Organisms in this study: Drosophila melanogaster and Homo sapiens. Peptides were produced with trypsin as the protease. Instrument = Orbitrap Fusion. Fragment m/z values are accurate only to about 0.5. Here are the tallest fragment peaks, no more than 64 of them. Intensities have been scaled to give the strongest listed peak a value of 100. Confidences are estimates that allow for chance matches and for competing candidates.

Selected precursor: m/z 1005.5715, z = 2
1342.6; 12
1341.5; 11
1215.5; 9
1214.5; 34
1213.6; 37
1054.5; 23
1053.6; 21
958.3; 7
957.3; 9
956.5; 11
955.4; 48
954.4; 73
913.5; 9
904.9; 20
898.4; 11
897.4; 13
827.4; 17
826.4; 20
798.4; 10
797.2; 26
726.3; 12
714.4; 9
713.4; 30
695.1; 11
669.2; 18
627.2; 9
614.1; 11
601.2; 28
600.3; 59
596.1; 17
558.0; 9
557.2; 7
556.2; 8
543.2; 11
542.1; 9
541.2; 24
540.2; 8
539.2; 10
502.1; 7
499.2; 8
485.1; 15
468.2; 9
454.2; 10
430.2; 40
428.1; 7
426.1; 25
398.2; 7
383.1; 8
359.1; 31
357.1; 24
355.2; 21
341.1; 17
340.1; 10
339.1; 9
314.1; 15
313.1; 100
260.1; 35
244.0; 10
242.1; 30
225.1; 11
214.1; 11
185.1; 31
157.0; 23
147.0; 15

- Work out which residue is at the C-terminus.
  That is lysine (K).

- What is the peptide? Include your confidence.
  1) ALQLDQQC[Carbamidomethyl]VGALIGLAVLK, 0.99

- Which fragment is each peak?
  b3 at 313.1, y10 at 954.4, y6 at 600.3, y10 isotope at 955.4, y4 at 430.2, y12 at 1213.6, y2 at 260.1, y12 isotope at 1214.5, b2 at 185.1, y3 at 359.1, y2-H2O at 242.1, y7 at 713.4, y6 isotope at 601.2, b7 at 797.2, b4 at 426.1, b5 at 541.2, a2 at 157.0, y11 at 1053.6, y8 at 826.4, b6 at 669.2, y3-H2O at 341.1, y1 at 147.0, y9 at 897.4, y13 at 1341.5, y5 at 543.2, b7 isotope at 798.4, b5 isotope at 542.1, y7 isotope at 714.4, b8 at 957.3, y17^2 at 913.5, a4 at 398.2

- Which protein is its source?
  Ctr9, isoform A (Ctr9, Q7K0X3, Drosophila melanogaster), residues 224 to 242.

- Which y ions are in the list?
  y1, y2, y3, y4, y5, y6, y7, y8, y9, y10, y11, y12, y13 and y17.